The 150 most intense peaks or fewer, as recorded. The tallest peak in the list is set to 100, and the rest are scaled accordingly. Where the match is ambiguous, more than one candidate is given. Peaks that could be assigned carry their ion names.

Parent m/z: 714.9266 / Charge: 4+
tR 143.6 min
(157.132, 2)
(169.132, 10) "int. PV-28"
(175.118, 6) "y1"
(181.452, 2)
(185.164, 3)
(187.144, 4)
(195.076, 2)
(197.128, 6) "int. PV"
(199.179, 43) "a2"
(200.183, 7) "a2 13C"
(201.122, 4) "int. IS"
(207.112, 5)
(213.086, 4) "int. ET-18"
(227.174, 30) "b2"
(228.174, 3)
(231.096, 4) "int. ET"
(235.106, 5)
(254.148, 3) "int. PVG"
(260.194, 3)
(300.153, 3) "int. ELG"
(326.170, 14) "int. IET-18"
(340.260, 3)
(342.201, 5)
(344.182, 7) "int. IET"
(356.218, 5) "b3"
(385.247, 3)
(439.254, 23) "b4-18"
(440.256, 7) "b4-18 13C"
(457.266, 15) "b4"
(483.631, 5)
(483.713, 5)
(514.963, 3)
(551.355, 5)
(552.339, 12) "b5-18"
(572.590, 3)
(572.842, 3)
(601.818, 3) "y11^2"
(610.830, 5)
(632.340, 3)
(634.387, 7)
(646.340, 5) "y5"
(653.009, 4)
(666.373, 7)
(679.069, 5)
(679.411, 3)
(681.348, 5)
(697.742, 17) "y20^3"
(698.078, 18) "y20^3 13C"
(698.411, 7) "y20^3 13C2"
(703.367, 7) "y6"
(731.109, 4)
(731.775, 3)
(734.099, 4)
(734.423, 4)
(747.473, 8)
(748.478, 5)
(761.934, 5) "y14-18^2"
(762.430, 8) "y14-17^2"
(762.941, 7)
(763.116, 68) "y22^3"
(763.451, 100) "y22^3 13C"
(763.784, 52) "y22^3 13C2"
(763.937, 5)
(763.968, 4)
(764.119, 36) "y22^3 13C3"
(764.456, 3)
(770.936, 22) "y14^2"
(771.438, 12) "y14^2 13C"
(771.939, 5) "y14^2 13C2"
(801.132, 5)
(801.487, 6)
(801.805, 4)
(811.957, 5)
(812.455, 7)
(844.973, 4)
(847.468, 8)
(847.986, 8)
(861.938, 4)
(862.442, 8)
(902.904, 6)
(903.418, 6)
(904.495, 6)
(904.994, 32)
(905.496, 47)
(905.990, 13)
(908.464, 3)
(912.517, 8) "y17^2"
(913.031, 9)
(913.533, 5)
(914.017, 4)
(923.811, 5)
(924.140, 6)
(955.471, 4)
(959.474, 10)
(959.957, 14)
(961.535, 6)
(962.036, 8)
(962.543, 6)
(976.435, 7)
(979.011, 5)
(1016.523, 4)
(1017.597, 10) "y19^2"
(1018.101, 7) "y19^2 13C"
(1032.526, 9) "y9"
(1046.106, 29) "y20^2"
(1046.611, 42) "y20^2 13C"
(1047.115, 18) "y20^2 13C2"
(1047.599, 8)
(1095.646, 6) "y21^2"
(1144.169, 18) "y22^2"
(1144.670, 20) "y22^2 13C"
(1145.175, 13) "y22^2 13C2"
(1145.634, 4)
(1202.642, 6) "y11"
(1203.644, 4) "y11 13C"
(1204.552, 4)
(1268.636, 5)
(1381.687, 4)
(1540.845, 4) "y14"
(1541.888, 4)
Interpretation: IIETIPVGPLGLIPLKGISELGEKVDR
Assignment confidence: secure
Calculated monoisotopic mass: 2855.6736 Da; Intensity explained: 63%; Source protein: ribose-phosphate diphosphokinase (prs, C0CZ18); Position in protein: 7-33; Measured neutral mass: 2855.677 Da; Order not shown by the fragments: P9-L10, G11-I13, P14-K16, G17-I18, S19-L21, E23-D26

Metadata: Conditions of this sample: material: cell lysate; treatment: vehicle (DMSO); time: 4 h. Digestion: trypsin. Spectra from Orbitrap Fusion.